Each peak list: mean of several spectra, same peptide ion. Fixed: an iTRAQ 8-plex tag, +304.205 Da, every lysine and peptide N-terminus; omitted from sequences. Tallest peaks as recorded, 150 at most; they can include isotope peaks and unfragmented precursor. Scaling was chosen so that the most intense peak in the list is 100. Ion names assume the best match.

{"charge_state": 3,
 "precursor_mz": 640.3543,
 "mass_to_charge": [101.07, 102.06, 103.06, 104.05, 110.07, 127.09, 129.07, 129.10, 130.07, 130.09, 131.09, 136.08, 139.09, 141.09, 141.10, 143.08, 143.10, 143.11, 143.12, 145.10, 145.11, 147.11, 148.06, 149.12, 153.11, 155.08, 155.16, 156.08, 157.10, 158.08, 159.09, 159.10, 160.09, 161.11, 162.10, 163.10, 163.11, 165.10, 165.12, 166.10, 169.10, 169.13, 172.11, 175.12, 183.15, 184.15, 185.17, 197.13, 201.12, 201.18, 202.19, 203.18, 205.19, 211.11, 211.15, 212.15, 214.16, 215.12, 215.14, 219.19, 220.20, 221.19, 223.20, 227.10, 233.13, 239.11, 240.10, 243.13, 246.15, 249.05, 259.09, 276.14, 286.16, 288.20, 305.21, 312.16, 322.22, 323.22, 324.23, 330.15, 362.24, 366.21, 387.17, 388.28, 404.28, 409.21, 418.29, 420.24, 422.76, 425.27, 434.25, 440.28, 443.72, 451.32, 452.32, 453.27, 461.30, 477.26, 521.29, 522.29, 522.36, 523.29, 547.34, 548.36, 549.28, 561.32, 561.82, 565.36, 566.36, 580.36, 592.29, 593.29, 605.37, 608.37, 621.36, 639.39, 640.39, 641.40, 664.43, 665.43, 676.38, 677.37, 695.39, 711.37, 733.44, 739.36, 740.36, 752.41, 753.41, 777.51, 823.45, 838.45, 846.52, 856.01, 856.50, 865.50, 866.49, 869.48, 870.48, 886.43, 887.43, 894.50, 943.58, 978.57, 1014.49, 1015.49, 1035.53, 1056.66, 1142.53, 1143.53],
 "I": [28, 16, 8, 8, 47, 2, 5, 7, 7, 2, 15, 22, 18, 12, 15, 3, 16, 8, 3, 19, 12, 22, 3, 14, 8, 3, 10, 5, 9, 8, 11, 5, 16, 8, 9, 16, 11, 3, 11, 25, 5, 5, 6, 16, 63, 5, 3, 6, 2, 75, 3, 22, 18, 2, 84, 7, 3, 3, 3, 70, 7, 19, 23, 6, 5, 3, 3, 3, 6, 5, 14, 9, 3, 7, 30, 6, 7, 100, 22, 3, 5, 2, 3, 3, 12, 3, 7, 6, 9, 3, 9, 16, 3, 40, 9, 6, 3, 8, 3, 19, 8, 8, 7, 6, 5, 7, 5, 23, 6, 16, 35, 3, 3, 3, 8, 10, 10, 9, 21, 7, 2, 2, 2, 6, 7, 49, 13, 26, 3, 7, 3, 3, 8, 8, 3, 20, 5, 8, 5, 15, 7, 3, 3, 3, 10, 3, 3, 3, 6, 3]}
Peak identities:
101.07 Q immonium
305.21 cleaved tag
362.24 b1
451.32 y1
452.32 y1 isotope
477.26 b2
565.36 y2
566.36 y2 isotope
592.29 b3
593.29 b3 isotope
664.43 y3
665.43 y3 isotope
711.37 a4
739.36 b4
740.36 b4 isotope
777.51 y4
886.43 b5
887.43 b5 isotope
1014.49 b6
1015.49 b6 isotope
1142.53 b7
1143.53 b7 isotope
Likeliest peptide: GN[Deamidated]DFFQQIVNK (0.90)
Backbone bonds with an ion: 10 of 10 | Order not shown by the fragments: none

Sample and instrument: This sample is of Escherichia coli origin. Fragmentation technique: HCD.